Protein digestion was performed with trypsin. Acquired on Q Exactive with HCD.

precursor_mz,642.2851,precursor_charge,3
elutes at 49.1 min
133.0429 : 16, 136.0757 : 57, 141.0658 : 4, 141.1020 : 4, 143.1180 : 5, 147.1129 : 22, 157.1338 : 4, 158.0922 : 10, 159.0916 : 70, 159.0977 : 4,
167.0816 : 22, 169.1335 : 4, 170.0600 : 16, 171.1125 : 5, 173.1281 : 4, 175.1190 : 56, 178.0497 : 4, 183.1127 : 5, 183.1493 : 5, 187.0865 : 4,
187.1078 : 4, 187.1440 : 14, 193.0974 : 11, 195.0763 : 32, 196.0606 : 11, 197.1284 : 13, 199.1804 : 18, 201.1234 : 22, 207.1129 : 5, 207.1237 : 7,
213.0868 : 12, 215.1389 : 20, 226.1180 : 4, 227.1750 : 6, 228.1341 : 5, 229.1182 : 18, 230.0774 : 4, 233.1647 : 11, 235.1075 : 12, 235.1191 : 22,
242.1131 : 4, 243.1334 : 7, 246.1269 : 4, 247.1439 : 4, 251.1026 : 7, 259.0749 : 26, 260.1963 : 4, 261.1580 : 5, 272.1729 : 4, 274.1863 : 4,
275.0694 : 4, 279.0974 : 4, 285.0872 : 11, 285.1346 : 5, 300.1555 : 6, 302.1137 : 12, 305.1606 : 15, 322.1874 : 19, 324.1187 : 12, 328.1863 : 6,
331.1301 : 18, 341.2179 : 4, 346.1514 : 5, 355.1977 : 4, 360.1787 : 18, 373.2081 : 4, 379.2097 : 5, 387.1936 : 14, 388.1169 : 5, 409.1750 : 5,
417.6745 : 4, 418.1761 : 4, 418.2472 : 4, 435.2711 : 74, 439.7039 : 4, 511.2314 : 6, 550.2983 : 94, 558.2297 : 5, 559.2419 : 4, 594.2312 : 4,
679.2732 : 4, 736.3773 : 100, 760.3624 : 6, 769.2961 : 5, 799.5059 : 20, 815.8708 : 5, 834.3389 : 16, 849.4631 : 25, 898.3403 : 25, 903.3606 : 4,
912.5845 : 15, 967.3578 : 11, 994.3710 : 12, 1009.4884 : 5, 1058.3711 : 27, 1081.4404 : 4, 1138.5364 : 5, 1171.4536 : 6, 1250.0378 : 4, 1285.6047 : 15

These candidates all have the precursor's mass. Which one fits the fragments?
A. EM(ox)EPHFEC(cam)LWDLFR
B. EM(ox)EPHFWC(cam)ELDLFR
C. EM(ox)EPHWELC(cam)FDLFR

A. Matching the b and y ions to the spectrum gives 10 for A, 7 for B and 6 for C.

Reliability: 0.99
Labelled peaks: imm C(cam) at 133.04; y1-NH3 at 158.09; imm W at 159.09; y1 at 175.12; internal DL-CO at 201.12; internal PH-CO at 207.12; b2-CH4SO at 213.09; internal DL at 229.12; internal LF-CO at 233.16; internal PH at 235.12; b2-H2O at 259.07; internal LF at 261.16; internal HF at 285.13; internal WD at 302.11; y2-NH3 at 305.16; y2 at 322.19; y5-NH3^2 at 360.18; b3-H2O at 388.12; y3-NH3 at 418.25; y3 at 435.27; internal EPHF at 511.23; y4 at 550.30; b10-H2O^2 at 679.27; y5 at 736.38; y11^2 at 760.36; b6-H2O at 769.30; y12-H2O^2 at 815.87; y6 at 849.46; b7-H2O at 898.34; y7 at 1009.49; b8-H2O at 1058.37; y8 at 1138.54; b9-H2O at 1171.45; y9 at 1285.60